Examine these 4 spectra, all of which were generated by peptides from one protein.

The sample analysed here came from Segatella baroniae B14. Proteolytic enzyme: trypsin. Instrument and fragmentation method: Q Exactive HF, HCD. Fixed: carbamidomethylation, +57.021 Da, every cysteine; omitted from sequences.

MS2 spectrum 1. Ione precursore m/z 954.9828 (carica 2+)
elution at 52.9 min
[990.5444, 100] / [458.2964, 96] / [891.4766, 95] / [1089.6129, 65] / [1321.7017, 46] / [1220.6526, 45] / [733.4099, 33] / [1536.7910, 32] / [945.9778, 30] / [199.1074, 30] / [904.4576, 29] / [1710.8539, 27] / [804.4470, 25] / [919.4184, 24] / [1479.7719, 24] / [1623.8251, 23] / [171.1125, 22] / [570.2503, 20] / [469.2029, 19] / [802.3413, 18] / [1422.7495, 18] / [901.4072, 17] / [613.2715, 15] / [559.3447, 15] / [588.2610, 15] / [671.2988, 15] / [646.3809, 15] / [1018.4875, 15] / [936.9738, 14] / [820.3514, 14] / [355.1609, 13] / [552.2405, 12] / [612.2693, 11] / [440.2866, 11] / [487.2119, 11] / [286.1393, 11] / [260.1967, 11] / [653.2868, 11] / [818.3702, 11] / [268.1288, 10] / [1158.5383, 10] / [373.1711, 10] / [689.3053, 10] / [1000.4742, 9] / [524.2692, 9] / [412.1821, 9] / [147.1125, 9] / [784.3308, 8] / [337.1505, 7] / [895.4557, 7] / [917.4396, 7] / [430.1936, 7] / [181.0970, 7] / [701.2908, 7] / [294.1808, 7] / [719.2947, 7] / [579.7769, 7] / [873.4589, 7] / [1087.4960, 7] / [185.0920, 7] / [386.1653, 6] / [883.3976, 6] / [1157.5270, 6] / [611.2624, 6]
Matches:
- TPSSGGTTMVVSASSTPTLK (confidence 99%)
Peak labels:
| m/z | ion |
|---|---|
| 147.11 | y1 +K |
| 260.20 | y2 +L |
| 458.30 | y4 +PT |
| 559.34 | y5 +T |
| 646.38 | y6 +S |
| 733.41 | y7 +S |
| 804.45 | y8 +A |
| 891.48 | y9 +S |
| 990.54 | y10 +V |
| 1089.61 | y11 +V |
| 1220.65 | y12 +M |
| 1321.70 | y13 +T |
| 1422.75 | y14 +T |
| 1479.77 | y15 +G |
| 1536.79 | y16 +G |
| 1623.83 | y17 +S |
| 1710.85 | y18 +S |
| 904.46 | y19^2 +P |
| 199.11 | b2 +TP |
| 286.14 | b3 +S |
| 373.17 | b4 +S |
| 430.19 | b5 +G |
| 487.21 | b6 +G |
| 588.26 | b7 +T |
| 689.31 | b8 +T |
| 820.35 | b9 +M |
| 919.42 | b10 +V |
| 1018.49 | b11 +V |
| 440.29 | y4-18 |
| 873.46 | y9-18 |
| 895.46 | y19-18^2 |
| 181.10 | b2-18 |
| 268.13 | b3-18 |
| 355.16 | b4-18 |
| 412.18 | b5-18 |
| 469.20 | b6-18 |
| 570.25 | b7-18 |
| 671.30 | b8-18 |
| 802.34 | b9-18 |
| 901.41 | b10-18 |
| 1000.47 | b11-18 |
| 1158.54 | b13-18 |
| 171.11 | a2 |
| 945.98 | p-18^2 |
| 185.09 | internal PS |
| 386.17 | internal PSSGG |

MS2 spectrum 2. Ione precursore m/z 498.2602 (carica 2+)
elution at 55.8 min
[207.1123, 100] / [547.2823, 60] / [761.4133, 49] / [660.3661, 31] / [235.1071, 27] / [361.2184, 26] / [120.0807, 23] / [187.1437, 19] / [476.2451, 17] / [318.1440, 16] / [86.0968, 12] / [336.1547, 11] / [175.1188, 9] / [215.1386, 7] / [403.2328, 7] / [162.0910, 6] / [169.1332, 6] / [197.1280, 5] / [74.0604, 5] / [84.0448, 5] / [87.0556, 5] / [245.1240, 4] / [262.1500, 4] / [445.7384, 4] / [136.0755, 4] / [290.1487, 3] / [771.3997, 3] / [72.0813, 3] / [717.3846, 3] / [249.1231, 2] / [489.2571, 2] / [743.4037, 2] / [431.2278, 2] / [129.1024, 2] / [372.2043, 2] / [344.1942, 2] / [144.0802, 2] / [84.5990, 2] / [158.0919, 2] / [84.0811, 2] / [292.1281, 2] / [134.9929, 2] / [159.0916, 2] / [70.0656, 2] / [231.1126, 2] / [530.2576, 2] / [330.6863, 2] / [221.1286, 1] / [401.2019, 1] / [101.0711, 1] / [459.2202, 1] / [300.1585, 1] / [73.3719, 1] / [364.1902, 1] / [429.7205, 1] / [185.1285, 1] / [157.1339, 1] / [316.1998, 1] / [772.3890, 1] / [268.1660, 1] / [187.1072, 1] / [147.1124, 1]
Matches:
- SFTLADVSR (confidence 99%)
Peak labels:
| m/z | ion |
|---|---|
| 175.12 | y1 +R |
| 262.15 | y2 +S |
| 361.22 | y3 +V |
| 476.25 | y4 +D |
| 547.28 | y5 +A |
| 660.37 | y6 +L |
| 330.69 | y6^2 |
| 761.41 | y7 +T |
| 235.11 | b2 +SF |
| 336.15 | b3 +T |
| 158.09 | y1-17 |
| 245.12 | y2-17 |
| 344.19 | y3-17 |
| 459.22 | y4-17 |
| 530.26 | y5-17 |
| 743.40 | y7-18 |
| 372.20 | y7-18^2 |
| 445.74 | y8-18^2 |
| 318.14 | b3-18 |
| 431.23 | b4-18 |
| 207.11 | a2 |
| 489.26 | p-18^2 |
| 157.13 | internal LA-28 |
| 185.13 | internal LA |
| 187.11 | internal VS |
| 187.14 | internal TL-28 |
| 197.13 | internal TL-18 |
| 215.14 | internal TL |
| 221.13 | internal FT-28 |
| 231.11 | internal FT-18 |
| 249.12 | internal FT |
| 401.20 | internal TLAD |
| 72.08 | imm(V) |
| 74.06 | imm(T) |
| 86.10 | imm(L/I) |
| 120.08 | imm(F) |

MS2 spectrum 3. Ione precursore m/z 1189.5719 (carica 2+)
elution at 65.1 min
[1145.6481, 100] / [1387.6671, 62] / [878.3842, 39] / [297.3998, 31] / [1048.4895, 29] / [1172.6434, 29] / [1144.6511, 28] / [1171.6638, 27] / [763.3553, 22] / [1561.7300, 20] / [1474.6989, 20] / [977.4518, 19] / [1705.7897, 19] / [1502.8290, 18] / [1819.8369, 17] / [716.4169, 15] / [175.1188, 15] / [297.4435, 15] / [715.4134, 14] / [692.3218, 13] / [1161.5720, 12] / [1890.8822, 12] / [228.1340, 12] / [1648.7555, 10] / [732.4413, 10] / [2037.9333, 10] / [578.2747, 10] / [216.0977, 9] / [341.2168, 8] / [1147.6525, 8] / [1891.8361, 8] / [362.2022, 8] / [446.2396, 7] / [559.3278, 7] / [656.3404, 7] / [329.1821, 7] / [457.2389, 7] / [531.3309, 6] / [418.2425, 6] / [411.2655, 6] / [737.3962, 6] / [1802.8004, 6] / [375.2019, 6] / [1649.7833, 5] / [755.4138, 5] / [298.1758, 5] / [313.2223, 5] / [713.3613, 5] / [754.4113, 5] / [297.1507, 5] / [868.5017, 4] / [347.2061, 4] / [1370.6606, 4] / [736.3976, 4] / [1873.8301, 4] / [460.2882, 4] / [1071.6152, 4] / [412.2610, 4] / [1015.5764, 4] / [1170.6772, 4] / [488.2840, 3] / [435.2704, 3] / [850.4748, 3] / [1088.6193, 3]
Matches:
- GGLIFANGSSSPELAVDANSESQK (confidence 99%)
Peak labels:
| m/z | ion |
|---|---|
| 362.20 | y3 +SQK |
| 578.27 | y5 +SE |
| 692.32 | y6 +N |
| 763.36 | y7 +A |
| 878.38 | y8 +D |
| 977.45 | y9 +V |
| 1048.49 | y10 +A |
| 1161.57 | y11 +L |
| 1387.67 | y13 +PE |
| 1474.70 | y14 +S |
| 1561.73 | y15 +S |
| 1648.76 | y16 +S |
| 1705.79 | y17 +G |
| 1819.84 | y18 +N |
| 1890.88 | y19 +A |
| 2037.93 | y20 +F |
| 228.13 | b3 +GGL |
| 341.22 | b4 +I |
| 488.28 | b5 +F |
| 559.33 | b6 +A |
| 1802.80 | y18-17 |
| 1873.83 | y19-17 |
| 656.34 | b7-17 |
| 713.36 | b8-17 |
| 313.22 | a4 |
| 460.29 | a5 |
| 531.33 | a6 |
| 216.10 | internal SQ |
| 446.24 | internal IFAN |

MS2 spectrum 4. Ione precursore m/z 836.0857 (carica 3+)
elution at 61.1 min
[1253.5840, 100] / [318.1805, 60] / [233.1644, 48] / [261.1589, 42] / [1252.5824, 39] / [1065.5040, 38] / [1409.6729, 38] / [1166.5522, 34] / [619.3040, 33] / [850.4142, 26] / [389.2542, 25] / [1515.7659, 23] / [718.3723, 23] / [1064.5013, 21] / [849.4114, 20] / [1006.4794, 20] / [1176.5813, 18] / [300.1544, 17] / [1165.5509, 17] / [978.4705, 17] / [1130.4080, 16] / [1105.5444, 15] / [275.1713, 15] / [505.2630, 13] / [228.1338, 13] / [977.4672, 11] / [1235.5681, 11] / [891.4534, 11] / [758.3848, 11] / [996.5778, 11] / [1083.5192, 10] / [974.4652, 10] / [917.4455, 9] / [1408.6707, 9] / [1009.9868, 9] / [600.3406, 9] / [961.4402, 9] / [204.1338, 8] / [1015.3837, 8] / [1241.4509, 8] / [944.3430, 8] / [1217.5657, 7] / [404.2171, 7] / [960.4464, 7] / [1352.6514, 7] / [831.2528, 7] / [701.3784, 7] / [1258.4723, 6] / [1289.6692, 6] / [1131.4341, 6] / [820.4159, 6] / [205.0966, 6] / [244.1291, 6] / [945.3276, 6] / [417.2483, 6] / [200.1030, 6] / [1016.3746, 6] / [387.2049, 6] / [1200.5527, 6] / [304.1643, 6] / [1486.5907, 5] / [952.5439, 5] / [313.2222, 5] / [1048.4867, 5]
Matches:
- GGLIFANGSSSPELAVDANSESQKK (confidence 99%)
Peak labels:
| m/z | ion |
|---|---|
| 820.42 | y7 |
| 891.45 | y8 +A |
| 1006.48 | y9 +D |
| 1105.54 | y10 +V |
| 1176.58 | y11 +A |
| 1289.67 | y12 +L |
| 1515.77 | y14 +PE |
| 758.38 | y14^2 |
| 917.45 | y18^2 |
| 974.47 | y19^2 +N |
| 1009.99 | y20^2 +A |
| 1083.52 | y21^2 +F |
| 228.13 | b3 +GGL |
| 1200.55 | b13-17 |
Probably mixed in: LFGVSTSQMVNTEAGK, charge 2, m/z 834.92; its peaks: y2 204.13, b2 261.16, y3 275.17, b3 318.18, y4 404.22, b4 417.25, y5 505.26, y6 619.30, y7 718.37, y8 849.41, y9 977.47, y10 1064.50, y11 1165.55, y12 1252.58, y14 1408.67

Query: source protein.
Carbohydrate-binding domain-containing protein (PBR_1705, D8DV89).

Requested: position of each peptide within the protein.
SFTLADVSR (24-32), GGLIFANGSSSPELAVDANSESQK (451-474), GGLIFANGSSSPELAVDANSESQKK (451-475), TPSSGGTTMVVSASSTPTLK (524-543).

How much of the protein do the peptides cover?
The sequence coverage is 54 of 595 residues, equal to 9%.